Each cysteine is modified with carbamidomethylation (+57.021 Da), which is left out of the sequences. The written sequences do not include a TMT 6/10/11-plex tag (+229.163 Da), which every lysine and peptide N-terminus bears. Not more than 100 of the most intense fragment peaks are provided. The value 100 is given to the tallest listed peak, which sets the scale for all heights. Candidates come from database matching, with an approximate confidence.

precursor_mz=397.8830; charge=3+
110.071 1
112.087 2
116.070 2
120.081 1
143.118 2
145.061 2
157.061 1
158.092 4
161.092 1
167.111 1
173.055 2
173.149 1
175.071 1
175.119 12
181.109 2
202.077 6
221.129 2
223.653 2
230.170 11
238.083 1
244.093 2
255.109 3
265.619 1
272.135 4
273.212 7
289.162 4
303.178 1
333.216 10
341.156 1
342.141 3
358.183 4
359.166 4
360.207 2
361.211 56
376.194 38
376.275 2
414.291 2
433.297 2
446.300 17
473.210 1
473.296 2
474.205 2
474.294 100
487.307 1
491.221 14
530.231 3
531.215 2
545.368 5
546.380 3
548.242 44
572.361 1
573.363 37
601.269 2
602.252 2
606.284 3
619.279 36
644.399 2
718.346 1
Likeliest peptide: MIVAGDSNR
Confidence: very strong
PTMs: only the fixed ones
Chemical formula: C46[13C]4H87N14[15N]O16S
Theoretical neutral mass: 1190.6280 Da
Explained intensity: 88%
Bond coverage: 8 of 8
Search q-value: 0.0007
Source protein: T9SS type A sorting domain-containing protein (EU348_08875, A0A411DLN2)
Position in protein: 61-69
Precursor neutral mass: 1190.627 Da
Order not fixed by the main ion series: none
Fragment matches: 112.09 immonium R-NH3; 145.06 GD-CO internal; 158.09 y1-NH3; 173.06 GD internal; 175.12 y1; 230.17 whole tag; 244.09 AGD internal; 265.62 y5-H2O++; 272.14 y2-NH3; 289.16 y2; 333.22 a1; 358.18 y3-H2O; 359.17 y3-NH3; 361.21 b1; 376.19 y3; 446.30 a2; 473.21 y4-H2O; 474.29 b2; 491.22 y4; 530.23 y5-H2O; 531.22 y5-NH3; 545.37 a3; 548.24 y5; 573.36 b3; 601.27 y6-H2O; 602.25 y6-NH3; 619.28 y6; 644.40 b4; 718.35 y7

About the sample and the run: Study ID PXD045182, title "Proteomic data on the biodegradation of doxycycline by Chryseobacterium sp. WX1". The sample analysed here came from Chryseobacterium sp. P567. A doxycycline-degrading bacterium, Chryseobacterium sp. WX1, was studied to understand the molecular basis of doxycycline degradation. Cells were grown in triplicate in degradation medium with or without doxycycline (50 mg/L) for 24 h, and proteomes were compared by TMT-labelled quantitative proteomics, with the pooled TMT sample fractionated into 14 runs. Sample details: strain: WX1; material: cells; time: 24 h; medium: doxycycline degradation medium. Digestion was done with trypsin. These are HCD spectra acquired on Orbitrap Exploris 480.